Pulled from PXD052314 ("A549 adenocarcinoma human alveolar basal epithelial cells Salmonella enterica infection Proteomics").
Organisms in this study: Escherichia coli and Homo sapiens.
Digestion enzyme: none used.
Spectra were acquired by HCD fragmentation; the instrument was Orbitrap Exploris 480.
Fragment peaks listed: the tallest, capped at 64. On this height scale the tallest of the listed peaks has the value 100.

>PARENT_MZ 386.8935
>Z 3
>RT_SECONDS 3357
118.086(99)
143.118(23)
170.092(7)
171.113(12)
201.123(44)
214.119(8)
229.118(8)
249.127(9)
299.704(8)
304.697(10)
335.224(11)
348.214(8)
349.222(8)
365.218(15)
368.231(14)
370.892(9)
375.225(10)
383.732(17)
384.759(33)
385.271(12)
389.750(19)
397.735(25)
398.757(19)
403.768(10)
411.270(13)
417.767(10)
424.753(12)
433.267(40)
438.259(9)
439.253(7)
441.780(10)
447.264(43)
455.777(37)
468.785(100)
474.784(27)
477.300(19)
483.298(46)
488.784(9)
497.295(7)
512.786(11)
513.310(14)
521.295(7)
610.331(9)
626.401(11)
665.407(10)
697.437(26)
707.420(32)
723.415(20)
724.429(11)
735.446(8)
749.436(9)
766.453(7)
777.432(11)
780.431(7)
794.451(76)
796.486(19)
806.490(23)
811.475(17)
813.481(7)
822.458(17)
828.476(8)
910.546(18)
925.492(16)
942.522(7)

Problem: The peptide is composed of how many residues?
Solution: Number of residues: 10.

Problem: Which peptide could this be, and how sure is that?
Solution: DLRKLAVNMV
Assignment confidence: 0.99

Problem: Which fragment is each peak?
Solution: 118.086: y1; 201.123: a2; 229.118: b2; 249.127: y2; 304.697: b5-H2O++; 349.222: b6++; 389.750: b7-H2O++; 398.757: b7++; 447.264: b8-NH3++; 455.777: b8++; 512.786: b9-NH3++; 513.310: b4; 521.295: b9++; 626.401: b5; 697.437: b6; 910.546: b8